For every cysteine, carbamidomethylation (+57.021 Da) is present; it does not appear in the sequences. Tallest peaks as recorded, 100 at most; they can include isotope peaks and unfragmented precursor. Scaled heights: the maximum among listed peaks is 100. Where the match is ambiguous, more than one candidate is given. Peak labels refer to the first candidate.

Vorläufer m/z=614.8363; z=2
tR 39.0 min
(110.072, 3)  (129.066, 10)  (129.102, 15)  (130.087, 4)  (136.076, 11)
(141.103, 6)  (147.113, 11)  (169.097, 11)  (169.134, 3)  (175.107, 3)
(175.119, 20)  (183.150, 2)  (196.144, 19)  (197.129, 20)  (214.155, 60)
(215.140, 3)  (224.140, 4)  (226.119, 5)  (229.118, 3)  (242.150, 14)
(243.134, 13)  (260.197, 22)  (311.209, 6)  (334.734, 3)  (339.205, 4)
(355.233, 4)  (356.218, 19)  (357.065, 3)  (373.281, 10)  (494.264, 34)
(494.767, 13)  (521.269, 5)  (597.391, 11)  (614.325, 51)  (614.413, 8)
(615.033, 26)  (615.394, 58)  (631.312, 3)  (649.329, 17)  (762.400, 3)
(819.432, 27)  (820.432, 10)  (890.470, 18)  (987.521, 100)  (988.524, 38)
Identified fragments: 175.119 -> y1; 521.269 -> y5; 649.329 -> y6; 819.432 -> y8; 890.470 -> y9; 987.521 -> y10; 494.264 -> y10^2; 242.150 -> b2; 339.205 -> b3; 631.312 -> y6-H2O; 224.140 -> b2-H2O; 214.155 -> a2; 311.209 -> a3; 129.066 -> int. AG; 141.103 -> int. PA-CO; 169.097 -> int. PA; 226.119 -> int. PAG; 494.767 -> y10^2 M+1; 820.432 -> y8 M+1; 988.524 -> y10 M+1
Putative IDs:
1) QIPAGIQSTASR, secure
Theoretical neutral mass: 1227.6571 Da
Mass error: +0.7 ppm
Intensity explained: 55%
Bond coverage: 6 of 11
Species: Solanum lycopersicum
Observed mass: 1227.658 Da
Order not fixed by the main ion series: Q1-I2, G5-I6, S8-S11

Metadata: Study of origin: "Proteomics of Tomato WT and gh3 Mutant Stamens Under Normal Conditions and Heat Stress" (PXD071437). Source organism: Solanum lycopersicum. Recorded for this sample: strain: Micro-Tom; material: stamens from 10 mm floral buds. The enzyme used for digestion was trypsin. Acquisition was done on Q Exactive.